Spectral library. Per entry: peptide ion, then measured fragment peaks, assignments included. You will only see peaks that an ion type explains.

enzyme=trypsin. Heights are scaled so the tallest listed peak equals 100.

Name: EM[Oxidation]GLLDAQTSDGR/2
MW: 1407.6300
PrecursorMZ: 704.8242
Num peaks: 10
175.118 34 y1
232.140 34 y2
316.096 61 b3-H2O
535.247 24 y5
663.309 24 y6
728.334 36 b7-H2O
734.344 55 y7
849.369 100 y8
962.452 86 y9
1132.559 66 y11
Conf.: very high, 99%

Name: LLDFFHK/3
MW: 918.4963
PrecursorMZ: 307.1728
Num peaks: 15
110.071 90 imm H
120.081 90 imm F
129.101 26 y1-H2O
147.112 23 y1
199.181 34 a2
201.124 36 internal LD-CO
229.118 16 internal LD
257.139 10 internal FH-CO
266.161 38 y2-H2O
284.168 100 y2
285.136 52 internal FH
347.168 11 y5++
431.239 53 y3
578.306 65 y4
693.334 99 y5
Conf.: very high, 99%

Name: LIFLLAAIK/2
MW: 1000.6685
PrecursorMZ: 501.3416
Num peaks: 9
120.081 26 imm F
199.179 100 a2
227.175 23 b2
256.165 7 internal LAA
331.234 12 y3
369.249 9 internal LLAA
402.267 15 y4
515.354 21 y5
628.439 20 y6
Conf.: very high, 99%